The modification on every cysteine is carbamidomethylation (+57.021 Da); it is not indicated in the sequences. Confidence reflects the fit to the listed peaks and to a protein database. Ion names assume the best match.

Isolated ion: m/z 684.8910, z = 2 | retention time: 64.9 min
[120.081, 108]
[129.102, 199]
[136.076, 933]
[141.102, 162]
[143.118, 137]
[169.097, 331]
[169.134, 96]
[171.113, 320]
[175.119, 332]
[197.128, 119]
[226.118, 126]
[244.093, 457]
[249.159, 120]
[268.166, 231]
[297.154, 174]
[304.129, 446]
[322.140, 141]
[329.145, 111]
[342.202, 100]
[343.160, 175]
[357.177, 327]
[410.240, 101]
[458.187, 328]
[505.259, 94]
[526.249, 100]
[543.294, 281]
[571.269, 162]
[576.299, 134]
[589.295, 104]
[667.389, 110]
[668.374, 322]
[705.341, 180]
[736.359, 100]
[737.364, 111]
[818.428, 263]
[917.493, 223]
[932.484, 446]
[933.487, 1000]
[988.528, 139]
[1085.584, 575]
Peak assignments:
y5: 505.259
y6 +A: 576.299
y7 +E: 705.341
y8 +L: 818.428
y9 +V: 917.493
y10 +A: 988.528
y11 +P: 1085.584
y11^2: 543.294
b2 +VA: 171.113
y1-H2O: 129.102
a2: 143.118
int(PAV): 268.166
int(EAGA): 329.145
int(VLE): 342.202
Peptide call: VAIPAVLEAGAETK
Estimated confidence: very high, 99%
Elemental formula: C61H105N15O20
Theoretical neutral mass: 1367.7660 Da
Precursor mass error: +1.0 ppm
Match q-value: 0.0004
Neutral mass: 1367.767 Da
Order not shown by the fragments: V1-A2, G10-K14

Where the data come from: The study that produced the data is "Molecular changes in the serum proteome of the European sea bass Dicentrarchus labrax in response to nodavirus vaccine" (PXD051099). Sample source (organism): Dicentrarchus labrax. Sample conditions: material: blood serum. Proteolysis: trypsin. The measurements were made on Orbitrap Exploris 480.